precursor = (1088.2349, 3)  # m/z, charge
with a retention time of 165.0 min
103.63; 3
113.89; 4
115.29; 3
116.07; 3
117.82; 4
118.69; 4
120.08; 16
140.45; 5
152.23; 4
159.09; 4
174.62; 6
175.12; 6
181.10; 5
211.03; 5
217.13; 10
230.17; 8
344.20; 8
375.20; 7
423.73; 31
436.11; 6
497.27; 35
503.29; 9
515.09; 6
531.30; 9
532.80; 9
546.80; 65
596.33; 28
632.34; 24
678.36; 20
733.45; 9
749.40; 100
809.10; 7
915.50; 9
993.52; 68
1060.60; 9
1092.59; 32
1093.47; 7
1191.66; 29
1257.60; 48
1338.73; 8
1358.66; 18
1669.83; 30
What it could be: {"[TMT6plex]-TAEFAPFVVFIAAPTITPGLNEDESLQR": "90%"}
Chemical formula: C147[13C]4H233N34[15N]O45 | Calculated mass: 3261.7124 Da | Precursor mass error: -9.1 ppm | Explained intensity: 60% | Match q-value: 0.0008 | Measured neutral mass: 3261.683 Da | Stretches of unproven order: T1-E3, P6-F7, I11-A13, P14-I16, P18-D23, S25-Q27
Annotation: y1 (175.12), y4 (503.29), y5 (632.34), y11 (1257.60), y12 (1358.66), y15 (1669.83), b3 (531.30), b4 (678.36), b5 (749.40), b7 (993.52), b8 (1092.59), b9 (1191.66), b10 (1338.73), PFV internal (344.20), imm(F) (120.08), whole tag (230.17)

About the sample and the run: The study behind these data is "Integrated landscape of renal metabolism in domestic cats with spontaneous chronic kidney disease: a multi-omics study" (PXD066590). Origin (species): Felis catus. Sample details: material: kidney cortex. Digestion: trypsin. Spectrometer: Orbitrap Fusion Lumos.